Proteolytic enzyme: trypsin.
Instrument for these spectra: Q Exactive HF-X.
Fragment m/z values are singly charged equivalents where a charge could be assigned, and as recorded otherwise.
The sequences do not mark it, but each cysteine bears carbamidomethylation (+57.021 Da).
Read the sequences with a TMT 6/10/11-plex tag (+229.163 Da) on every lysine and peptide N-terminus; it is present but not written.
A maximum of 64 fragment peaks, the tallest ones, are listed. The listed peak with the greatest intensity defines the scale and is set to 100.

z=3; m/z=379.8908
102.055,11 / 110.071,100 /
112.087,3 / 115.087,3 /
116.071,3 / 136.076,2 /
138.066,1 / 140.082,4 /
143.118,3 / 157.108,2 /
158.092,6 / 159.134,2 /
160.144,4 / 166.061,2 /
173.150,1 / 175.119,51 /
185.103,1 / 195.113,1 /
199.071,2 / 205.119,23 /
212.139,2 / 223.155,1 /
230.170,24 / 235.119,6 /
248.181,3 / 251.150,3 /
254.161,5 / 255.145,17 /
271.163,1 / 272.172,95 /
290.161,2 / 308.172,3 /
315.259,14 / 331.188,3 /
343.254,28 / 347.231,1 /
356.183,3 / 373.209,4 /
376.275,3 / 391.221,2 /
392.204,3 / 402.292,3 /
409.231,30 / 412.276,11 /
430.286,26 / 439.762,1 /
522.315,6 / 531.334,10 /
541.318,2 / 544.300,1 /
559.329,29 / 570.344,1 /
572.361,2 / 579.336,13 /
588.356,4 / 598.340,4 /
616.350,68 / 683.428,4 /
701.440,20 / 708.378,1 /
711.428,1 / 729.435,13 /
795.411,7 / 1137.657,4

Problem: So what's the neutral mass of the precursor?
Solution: Neutral mass: 1136.651 Da; formula: (m/z − 1.00728) × 3.

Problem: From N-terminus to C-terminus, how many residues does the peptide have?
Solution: Number of residues: 8.

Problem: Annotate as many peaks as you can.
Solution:
mz,ion
175.119,y1 +R
272.172,y2 +P
409.231,y3 +H
205.119,y3(2+)
522.315,y4 +L
579.336,y5 +G
708.378,y6 +E
795.411,y7 +S
343.254,b1 +I
430.286,b2 +S
559.329,b3 +E
616.350,b4 +G
729.435,b5 +L
157.108,y1-H2O
158.092,y1-NH3
254.161,y2-H2O
255.145,y2-NH3
391.221,y3-H2O
392.204,y3-NH3
412.276,b2-H2O
541.318,b3-H2O
598.340,b4-H2O
711.428,b5-H2O
315.259,a1
402.292,a2
531.334,a3
588.356,a4
701.440,a5
1137.657,parent
223.155,LH-CO internal
235.119,HP internal
251.150,LH internal
308.172,GLH internal
102.055,imm E
110.071,imm H
112.087,imm R-NH3
230.170,tag ion

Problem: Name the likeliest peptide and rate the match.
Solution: {"ISEGLHPR": 0.99}